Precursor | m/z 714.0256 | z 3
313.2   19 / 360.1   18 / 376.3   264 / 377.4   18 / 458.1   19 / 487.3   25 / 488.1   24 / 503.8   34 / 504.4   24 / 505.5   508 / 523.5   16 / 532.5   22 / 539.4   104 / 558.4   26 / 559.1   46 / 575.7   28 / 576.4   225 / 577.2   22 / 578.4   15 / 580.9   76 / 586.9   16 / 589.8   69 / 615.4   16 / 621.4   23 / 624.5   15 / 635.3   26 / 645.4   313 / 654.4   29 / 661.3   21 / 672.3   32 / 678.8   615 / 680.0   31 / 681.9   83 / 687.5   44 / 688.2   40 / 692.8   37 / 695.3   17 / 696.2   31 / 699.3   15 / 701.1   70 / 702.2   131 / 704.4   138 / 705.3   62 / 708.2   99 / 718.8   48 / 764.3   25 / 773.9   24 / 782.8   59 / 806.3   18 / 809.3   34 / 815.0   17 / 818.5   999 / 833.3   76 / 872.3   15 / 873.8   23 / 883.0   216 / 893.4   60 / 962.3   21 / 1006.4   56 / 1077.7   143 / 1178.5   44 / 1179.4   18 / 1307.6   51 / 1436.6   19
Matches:
- (tmt)-C(cam)TSWELATEEQAEK(tmt) [0.99]
Molecular formula: C86[13C]8H148N20[15N]2O32S
Monoisotopic mass: 2139.0560 Da
Precursor mass error: -0.5 ppm
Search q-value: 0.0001
From protein: Attractin (Atrn, Q9WU60)
Protein's organism: Mus musculus
Precursor neutral mass: 2139.055 Da
Order not shown by the fragments: C1-W4
Fragment ions: {"y1": 376.3, "y2": 505.5, "y3": 576.4, "y4": 704.4, "y5": 833.3, "y6": 962.3, "y7^2+": 532.5, "b4": 764.3, "b5": 893.4, "b6": 1006.4, "b7": 1077.7, "b7^2+": 539.4, "b8": 1178.5, "b8^2+": 589.8, "b9": 1307.6, "b9^2+": 654.4, "b10": 1436.6, "b10^2+": 718.8, "b11^2+": 782.8, "b12^2+": 818.5, "b13^2+": 883.0, "y2-H2O": 487.3, "y3-H2O": 558.4, "b8-H2O^2+": 580.9, "b9-H2O^2+": 645.4, "b12-H2O^2+": 809.3, "precursor-H2O^3+": 708.2, "y1 isotope": 377.4, "y3 isotope": 577.2, "y4 isotope": 705.3, "b8 isotope": 1179.4}

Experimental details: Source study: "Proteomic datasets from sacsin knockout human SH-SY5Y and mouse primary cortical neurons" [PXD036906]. The sample was obtained from Mus musculus. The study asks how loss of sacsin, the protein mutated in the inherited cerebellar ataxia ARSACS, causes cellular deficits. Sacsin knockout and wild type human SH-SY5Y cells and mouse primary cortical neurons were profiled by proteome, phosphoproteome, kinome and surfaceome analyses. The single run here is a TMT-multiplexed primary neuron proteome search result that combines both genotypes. Proteolysis was carried out with trypsin. Fragmentation: CID. Fragment m/z values are accurate only to about 0.5.